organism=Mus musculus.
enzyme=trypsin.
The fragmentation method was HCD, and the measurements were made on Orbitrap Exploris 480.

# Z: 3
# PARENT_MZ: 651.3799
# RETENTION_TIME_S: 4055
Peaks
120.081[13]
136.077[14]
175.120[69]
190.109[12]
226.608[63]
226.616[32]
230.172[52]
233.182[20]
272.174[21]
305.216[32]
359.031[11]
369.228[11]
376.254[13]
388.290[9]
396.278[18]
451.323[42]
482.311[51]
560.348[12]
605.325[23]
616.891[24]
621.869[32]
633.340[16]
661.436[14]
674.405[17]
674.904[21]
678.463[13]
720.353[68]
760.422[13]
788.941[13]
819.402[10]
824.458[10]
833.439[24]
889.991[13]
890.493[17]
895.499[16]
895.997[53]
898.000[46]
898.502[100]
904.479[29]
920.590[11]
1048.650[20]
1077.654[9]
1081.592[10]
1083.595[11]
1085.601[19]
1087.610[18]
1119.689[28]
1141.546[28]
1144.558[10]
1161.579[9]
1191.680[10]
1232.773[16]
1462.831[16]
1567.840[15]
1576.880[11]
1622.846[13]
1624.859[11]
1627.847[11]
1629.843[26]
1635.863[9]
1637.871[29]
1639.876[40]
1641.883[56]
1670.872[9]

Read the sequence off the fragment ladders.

The precursor, m/z 651.3799 with charge state 3+, has neutral mass 1951.118 Da.

Series: y; read from: C-terminus; start: water plus a proton (19.018):
y1 175.120: +156.102 = R
y3 678.463: +503.343 = a gap (could be A + K(+304.21), in either order)
y5 920.590: +242.127 = a gap (could be E + L/I, in either order)
y6 1048.650: +128.060 = Q
y7 1119.689: +71.039 = A
y8 1232.773: +113.084 = L/I
y10 1462.831: +230.058 = a gap consistent with D + D
y11 1576.880: +114.049 = N
Difference between MH+ and the last y ion: 375.25 = A with the terminal +304.21

b ladder, starting at 1.007 for a proton, read from the N-terminus:
b1 376.254: +375.247 = A with the terminal +304.21
b3 605.325: +229.071 = a gap (could be D + N, in either order)
b4 720.353: +115.028 = D
b5 833.439: +113.086 = L/I
b6 904.479: +71.040 = A
b8 1161.579: +257.100 = a gap (could be A + W, or E + Q, in either order)

Across the two ladders, b 605.325 to the complement of y 1462.831: 115.02 = D
Across the two ladders, b 1161.579 to the complement of y 920.590: 129.04 = E
Across the two ladders, b 1161.579 to the complement of y 678.463: 113.09 = L/I

Partial sequence: [TMTpro]-ANDDLAQEL[gap 503.343]R. L = Leu or Ile.

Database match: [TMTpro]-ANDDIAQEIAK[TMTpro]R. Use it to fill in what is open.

503.343 = AK[TMTpro] (calculated 503.339)
Whole peptide: calculated 1951.098 Da, measured 1951.118.

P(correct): 99%
Identified fragments: y1 175.120, y3 678.463, y4++ 396.278, y5 920.590, y6 1048.650, y7 1119.689, y7++ 560.348, y8 1232.773, y8++ 616.891, y9++ 674.405, y10 1462.831, y11 1576.880, y11++ 788.941, b1 376.254, b3 605.325, b4 720.353, b5 833.439, b6 904.479, b8 1161.579, y3-NH3 661.436, b8-NH3 1144.558, intact tag 305.216, y9++ iso1 674.904